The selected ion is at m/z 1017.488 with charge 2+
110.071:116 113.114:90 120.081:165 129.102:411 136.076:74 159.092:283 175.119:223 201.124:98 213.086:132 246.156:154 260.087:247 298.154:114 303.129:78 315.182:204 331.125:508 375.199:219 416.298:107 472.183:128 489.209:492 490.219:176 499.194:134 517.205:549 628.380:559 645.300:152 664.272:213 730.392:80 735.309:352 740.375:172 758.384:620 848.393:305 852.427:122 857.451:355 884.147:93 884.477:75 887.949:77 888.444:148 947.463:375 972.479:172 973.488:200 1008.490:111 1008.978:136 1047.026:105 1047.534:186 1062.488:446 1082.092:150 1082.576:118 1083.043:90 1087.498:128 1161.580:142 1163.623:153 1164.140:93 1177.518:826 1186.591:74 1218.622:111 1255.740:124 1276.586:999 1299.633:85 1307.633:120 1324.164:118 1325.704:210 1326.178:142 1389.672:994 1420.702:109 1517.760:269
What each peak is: 175.119 y1+; 246.156 y2+; 375.199 y3+; 664.272 y5+; 735.309 y6+; 848.393 y7+; 947.463 y8+; 1062.488 y9+; 1177.518 y10+; 1276.586 y11+; 1389.672 y12+; 1517.760 y13+; 852.427 y14++; 887.949 y15++; 260.087 b3+; 331.125 b4+; 517.205 b5+; 645.300 b6+; 758.384 b7+; 857.451 b8+; 972.479 b9+; 1087.498 b10+; 499.194 b5-H2O+; 740.375 b7-H2O+; 303.129 a4+; 489.209 a5+; 730.392 a7+; 1008.978 parent-NH3++; 315.182 int(WK); 159.092 W immonium; 888.444 y15++ iso1; 973.488 b9+ iso1
What it could be:
#1 SGDAWKLVDDVLAC[Propionamide]DEAR: 75%
#2 none of these: 25%
Observed mass: 2032.961 Da

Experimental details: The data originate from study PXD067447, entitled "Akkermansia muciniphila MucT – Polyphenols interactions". Sample source (organism): Akkermansia muciniphila ATCC BAA-835. Sample details: strain: MucT (ATCC BAA-835); material: cells; medium: basal medium; treatment: vehicle control; time: 12 h. Proteins were cut into peptides with trypsin. The fragmentation method was HCD, and the measurements were made on Orbitrap Exploris 480.